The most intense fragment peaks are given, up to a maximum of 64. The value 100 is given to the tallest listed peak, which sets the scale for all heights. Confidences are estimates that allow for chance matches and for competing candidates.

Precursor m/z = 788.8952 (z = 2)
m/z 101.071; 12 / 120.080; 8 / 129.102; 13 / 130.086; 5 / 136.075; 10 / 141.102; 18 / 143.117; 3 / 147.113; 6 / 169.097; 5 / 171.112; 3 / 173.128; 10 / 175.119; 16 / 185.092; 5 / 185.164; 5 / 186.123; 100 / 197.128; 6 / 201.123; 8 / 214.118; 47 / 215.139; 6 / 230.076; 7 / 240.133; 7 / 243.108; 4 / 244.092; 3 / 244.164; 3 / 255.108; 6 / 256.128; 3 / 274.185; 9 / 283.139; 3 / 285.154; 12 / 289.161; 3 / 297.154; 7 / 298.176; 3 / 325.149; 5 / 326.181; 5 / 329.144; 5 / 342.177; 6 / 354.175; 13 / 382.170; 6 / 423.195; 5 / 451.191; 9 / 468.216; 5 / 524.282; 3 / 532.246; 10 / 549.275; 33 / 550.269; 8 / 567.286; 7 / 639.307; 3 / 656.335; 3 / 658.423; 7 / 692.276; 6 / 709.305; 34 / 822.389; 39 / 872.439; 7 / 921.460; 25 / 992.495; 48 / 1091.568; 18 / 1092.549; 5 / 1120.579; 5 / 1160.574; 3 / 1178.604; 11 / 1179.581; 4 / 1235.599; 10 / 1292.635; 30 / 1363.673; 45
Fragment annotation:
175.119,y1
289.161,y2
549.275,y4
709.305,y5
822.389,y6
921.460,y7
992.495,y8
1091.568,y9
1178.604,y10
1292.635,y12
1363.673,y13
214.118,b2
285.154,b3
342.177,b4
656.335,b8
532.246,y4-NH3
692.276,y5-NH3
1160.574,y10-H2O
468.216,b6-H2O
567.286,b7-H2O
186.123,a2
143.117,int. VA-CO
171.112,int. VA
136.075,imm(Y)
Proposed sequence: (cam)-GVAGGSVAVLC(cam)PYNR (confidence 0.50)
Precursor neutral mass: 1575.776 Da

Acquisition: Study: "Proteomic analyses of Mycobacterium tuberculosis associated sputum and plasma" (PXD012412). Organisms in this study: Mycobacterium tuberculosis and Homo sapiens. Conditions of this sample: extract: FASP tryptic digest. The peptides come from proteins digested with trypsin. Acquisition: HCD on Q Exactive.